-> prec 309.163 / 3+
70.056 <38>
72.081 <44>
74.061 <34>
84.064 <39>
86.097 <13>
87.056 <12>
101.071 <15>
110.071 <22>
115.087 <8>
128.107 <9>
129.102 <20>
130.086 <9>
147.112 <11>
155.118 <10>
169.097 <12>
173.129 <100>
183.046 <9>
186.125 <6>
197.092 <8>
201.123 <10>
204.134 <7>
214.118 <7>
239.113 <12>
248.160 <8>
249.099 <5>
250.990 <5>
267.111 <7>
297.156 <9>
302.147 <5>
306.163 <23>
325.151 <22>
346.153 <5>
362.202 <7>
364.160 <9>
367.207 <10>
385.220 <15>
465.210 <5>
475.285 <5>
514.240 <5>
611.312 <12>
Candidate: TVNPEHTK
How sure: secure
Modified residues: none; Formula: C39H64N12O14; Monoisotopic mass: 924.4665 Da; Intensity explained: 65%; Backbone bonds with an ion: 5 of 7; Species: Streptococcus pneumoniae; Stretches of unproven order: T1-V2, P4-E5
What each peak is: imm V (72.08); y1++ (74.06); imm N (87.06); imm H (110.07); y1-H2O+ (129.10); y1-NH3+ (130.09); y1+ (147.11); a2+ (173.13); int VN-CO (186.13); b2+ (201.12); int VN (214.12); int HT (239.11); y2+ (248.16); int EH-H2O (249.10); int EH (267.11); b3-H2O+ (297.16); y5++ (306.16); int PEH-H2O (346.15); int PEH (364.16); y3-H2O+ (367.21); y3+ (385.22); int PEHT (465.21); y5+ (611.31)

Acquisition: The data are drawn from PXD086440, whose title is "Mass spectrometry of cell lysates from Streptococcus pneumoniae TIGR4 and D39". The study's record names Streptococcus pneumoniae TIGR4 and Streptococcus pneumoniae D39. Protease used: trypsin. Instrument used: Q Exactive HF.